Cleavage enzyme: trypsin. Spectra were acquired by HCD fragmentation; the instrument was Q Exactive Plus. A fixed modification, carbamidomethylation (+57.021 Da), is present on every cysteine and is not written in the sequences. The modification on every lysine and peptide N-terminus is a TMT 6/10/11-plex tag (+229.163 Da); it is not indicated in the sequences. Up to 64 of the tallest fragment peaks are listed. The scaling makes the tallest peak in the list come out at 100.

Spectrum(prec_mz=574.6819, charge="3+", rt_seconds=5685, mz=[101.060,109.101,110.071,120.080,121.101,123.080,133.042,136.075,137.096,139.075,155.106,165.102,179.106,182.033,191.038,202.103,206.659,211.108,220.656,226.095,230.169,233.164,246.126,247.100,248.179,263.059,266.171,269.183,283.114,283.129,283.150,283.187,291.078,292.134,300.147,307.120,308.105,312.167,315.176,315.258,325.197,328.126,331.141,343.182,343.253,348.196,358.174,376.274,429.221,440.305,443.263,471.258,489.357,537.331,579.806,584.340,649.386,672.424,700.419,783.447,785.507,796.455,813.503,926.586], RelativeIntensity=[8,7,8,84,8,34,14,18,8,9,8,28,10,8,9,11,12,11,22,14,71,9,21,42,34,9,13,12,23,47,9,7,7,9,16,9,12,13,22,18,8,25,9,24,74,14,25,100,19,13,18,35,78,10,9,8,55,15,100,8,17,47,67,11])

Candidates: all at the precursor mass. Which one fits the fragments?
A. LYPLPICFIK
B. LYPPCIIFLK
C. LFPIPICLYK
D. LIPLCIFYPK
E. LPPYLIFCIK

Best fit: E
Series b and y, matched ions: 6 for A, 4 for B, 2 for C, 3 for D and 10 for E.

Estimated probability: 0.99
Fragment assignments:
- y1, 376.274
- y2, 489.357
- y3, 649.386
- y3²⁺, 325.197
- y4, 796.455
- b1, 343.253
- b2, 440.305
- b4, 700.419
- b5, 813.503
- b6, 926.586
- a1, 315.258
- a4, 672.424
- a5, 785.507
- int. FC, 308.105
- int. PPY, 358.174
- int. PPYL, 471.258
- int. PPYLI, 584.340
- Imm-F, 120.080
- Imm-C(cam), 133.042
- Imm-Y, 136.075
- cleaved tag, 230.169